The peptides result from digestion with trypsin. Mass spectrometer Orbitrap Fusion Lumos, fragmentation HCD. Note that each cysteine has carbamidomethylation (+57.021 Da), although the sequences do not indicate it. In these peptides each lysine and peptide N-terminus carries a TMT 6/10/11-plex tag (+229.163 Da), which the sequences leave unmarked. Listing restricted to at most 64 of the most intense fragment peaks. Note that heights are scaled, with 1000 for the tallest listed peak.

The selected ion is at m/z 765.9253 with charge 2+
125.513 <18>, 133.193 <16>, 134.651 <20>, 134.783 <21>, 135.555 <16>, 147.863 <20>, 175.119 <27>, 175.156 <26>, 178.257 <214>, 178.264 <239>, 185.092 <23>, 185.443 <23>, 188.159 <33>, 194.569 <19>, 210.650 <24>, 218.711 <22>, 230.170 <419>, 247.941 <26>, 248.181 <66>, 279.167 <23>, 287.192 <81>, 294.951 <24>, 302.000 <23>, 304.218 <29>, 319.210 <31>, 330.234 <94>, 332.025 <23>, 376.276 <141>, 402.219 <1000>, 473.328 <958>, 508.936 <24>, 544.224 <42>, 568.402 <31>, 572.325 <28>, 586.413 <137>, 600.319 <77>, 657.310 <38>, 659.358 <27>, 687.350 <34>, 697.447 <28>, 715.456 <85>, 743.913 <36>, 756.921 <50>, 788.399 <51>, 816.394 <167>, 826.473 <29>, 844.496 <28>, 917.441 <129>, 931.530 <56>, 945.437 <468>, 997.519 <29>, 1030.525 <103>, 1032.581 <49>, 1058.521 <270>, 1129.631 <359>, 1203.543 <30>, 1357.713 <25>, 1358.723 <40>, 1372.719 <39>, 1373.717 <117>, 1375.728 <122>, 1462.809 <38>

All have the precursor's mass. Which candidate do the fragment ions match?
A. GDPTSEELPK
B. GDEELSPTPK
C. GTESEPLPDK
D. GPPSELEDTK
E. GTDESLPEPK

Answer: A (GDPTSEELPK).

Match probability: 99%
Fragment annotation: 376.276 (y1); 473.328 (y2); 586.413 (y3); 715.456 (y4); 844.496 (y5); 931.530 (y6); 1032.581 (y7); 1129.631 (y8); 287.192 (b1); 402.219 (b2); 600.319 (b4); 687.350 (b5); 816.394 (b6); 945.437 (b7); 1058.521 (b8); 568.402 (y3-H2O); 697.447 (y4-H2O); 572.325 (a4); 659.358 (a5); 788.399 (a6); 917.441 (a7); 1030.525 (a8); 756.921 (precursor-H2O^2+); 544.224 (int. PTSEE); 657.310 (int. PTSEEL); 230.170 (intact tag)